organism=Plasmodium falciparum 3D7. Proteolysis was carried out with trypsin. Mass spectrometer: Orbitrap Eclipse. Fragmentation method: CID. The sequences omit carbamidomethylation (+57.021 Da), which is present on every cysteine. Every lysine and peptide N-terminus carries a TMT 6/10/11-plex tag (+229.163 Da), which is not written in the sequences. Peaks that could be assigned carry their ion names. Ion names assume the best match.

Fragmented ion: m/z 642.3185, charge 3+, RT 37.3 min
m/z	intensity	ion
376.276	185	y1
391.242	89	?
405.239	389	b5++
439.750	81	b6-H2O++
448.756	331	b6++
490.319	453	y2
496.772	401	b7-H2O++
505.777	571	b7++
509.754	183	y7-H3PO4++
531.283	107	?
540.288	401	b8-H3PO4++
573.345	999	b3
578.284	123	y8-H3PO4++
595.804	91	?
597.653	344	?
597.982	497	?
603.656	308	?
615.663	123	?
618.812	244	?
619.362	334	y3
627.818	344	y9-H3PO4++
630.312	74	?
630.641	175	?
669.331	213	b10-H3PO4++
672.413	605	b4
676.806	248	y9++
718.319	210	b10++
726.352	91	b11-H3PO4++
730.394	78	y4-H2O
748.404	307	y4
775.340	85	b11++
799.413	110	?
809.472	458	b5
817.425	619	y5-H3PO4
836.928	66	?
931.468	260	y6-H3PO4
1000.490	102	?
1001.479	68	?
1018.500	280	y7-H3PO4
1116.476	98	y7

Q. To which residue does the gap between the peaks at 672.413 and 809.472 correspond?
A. The peaks are 137.059 apart, matching histidine (H) with residue mass 137.059.

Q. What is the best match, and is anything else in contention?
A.
* TIEVHSNS(+79.97)EENK, probability 0.98

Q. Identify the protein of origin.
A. Splicing factor U2AF large subunit, putative (PF3D7_1468800, Q8IKE9), residues 239 to 250.

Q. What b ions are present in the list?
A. b3, b4, b5, b6, b7, b10 and b11.

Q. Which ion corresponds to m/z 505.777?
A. m/z 505.777 corresponds to b7++, i.e. the first 7 residues (TIEVHSN), charge 2+.